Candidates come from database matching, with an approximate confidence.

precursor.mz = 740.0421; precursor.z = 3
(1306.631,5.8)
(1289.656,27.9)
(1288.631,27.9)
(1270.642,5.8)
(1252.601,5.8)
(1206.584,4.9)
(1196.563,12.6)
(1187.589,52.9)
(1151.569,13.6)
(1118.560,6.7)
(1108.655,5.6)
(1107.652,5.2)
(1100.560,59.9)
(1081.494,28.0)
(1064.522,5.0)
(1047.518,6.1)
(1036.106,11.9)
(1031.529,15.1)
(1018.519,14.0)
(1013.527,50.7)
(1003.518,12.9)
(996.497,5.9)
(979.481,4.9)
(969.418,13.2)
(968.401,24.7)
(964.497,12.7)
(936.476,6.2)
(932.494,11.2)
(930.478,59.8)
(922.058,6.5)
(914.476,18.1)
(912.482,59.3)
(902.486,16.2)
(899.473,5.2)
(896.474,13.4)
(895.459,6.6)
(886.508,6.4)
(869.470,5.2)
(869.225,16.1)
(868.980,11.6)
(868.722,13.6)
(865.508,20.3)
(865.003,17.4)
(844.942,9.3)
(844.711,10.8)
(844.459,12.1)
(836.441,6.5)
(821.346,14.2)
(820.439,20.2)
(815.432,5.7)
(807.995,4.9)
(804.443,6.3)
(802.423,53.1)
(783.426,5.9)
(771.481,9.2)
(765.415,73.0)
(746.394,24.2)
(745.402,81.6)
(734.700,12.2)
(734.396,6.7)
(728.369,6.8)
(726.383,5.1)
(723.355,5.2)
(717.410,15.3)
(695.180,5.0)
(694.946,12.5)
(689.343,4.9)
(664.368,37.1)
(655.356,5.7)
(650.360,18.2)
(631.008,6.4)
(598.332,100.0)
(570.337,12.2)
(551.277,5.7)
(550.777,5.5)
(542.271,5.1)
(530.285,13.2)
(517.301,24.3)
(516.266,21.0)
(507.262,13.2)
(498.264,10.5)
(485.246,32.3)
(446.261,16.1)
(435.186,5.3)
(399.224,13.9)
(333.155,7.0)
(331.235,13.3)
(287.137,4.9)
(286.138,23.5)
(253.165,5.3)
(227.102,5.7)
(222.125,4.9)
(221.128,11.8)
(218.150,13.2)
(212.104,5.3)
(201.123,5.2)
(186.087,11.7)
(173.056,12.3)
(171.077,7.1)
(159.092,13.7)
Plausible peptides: {"N[Deamidated]GRGVIFGQTSSTFTFADLAK": "confident"}
Mods: deamidation on N1; Molecular formula: C99H152N26O32; Precursor mass error: -1.0 ppm; Matched intensity: 58%; Cleavages seen: 16 of 20; Species: Homo sapiens; Neutral mass: 2217.104 Da; Order not shown by the fragments: N1-G2, R3-V5, A20-K21
Marked peaks: 173.056 b2; 186.087 internal GQ; 201.123 y2-NH3; 218.150 y2; 287.137 internal GQT; 331.235 y3; 333.155 internal FGQ; 435.186 internal TFAD; 446.261 y4; 485.246 b5; 498.264 y9-H2O++; 507.262 y9++; 516.266 b10++; 517.301 y5; 542.271 y10-NH3++; 550.777 y10++; 551.277 b11-NH3++; 570.337 a6; 598.332 b6; 664.368 y6; 728.369 b7-NH3; 745.402 b7; 765.415 y7; 802.423 b8; 895.459 y8-NH3; 902.486 a9; 912.482 y8; 930.478 b9; 936.476 y18-H2O++; 996.497 y9-NH3; 1013.527 y9; 1031.529 b10; 1100.560 y10; 1118.560 b11; 1187.589 y11; 1270.642 y12-H2O; 1288.631 y12; 1306.631 b13

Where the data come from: Source species: Homo sapiens. The sample: strain: U2OS; treatment: hydroxyurea; time: 24 h; extract: His10-SUMO-2 conjugate purification (denaturing). The proteins had been digested by trypsin. Fragmented by HCD.